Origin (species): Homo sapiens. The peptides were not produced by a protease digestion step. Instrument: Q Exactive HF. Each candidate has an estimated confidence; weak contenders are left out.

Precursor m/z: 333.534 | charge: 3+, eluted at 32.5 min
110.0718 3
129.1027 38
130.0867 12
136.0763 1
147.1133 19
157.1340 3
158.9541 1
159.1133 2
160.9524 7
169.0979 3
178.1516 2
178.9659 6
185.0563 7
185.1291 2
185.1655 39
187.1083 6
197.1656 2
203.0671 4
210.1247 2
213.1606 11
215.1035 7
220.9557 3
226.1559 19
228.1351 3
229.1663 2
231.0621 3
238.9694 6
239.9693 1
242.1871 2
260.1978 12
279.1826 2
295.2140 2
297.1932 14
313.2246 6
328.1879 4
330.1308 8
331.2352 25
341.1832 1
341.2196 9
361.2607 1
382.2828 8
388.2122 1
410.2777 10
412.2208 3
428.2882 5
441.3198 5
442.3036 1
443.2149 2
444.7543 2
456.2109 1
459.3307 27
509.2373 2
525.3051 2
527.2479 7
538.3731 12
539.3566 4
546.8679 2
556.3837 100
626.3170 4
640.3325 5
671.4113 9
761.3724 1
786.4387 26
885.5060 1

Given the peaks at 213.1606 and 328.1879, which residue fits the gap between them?
The peaks are 115.0273 apart, matching aspartate (D) with residue mass 115.0269.

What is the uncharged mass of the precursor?
Neutral mass = 3 × (m/z − 1.00728) = 997.580 Da.

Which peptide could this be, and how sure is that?
* IVDDPKALK | 0.99

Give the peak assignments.
y5	556.3837
a2	185.1655
y1-H2O	129.1027
y4	459.3307
y7	786.4387
y3	331.2352
int PK	226.1559
y1	147.1133
int PKA	297.1932
y1-NH3	130.0867
y2	260.1978
b2	213.1606
int PKAL	410.2777
y6	671.4113
int VDD	330.1308
int VD	215.1035
int VD-CO	187.1083
y3-H2O	313.2246
y4-H2O	441.3198
y5-NH3	539.3566
b3	328.1879
int DD-CO	203.0671
int AL-CO	157.1340
int DPKA	412.2208
int DD	231.0621
y2-H2O	242.1871
int AL	185.1291
b4	443.2149
y4-NH3	442.3036
int DPK	341.1832
int DDPK	456.2109
y8	885.5060

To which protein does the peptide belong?
STE20/SPS1-related proline-alanine-rich protein kinase (STK39, Q9UEW8), residues 507 to 515.

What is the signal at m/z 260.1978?
You are looking at y2 at m/z 260.1978, which corresponds to the last 2 residues (LK), charge 1+.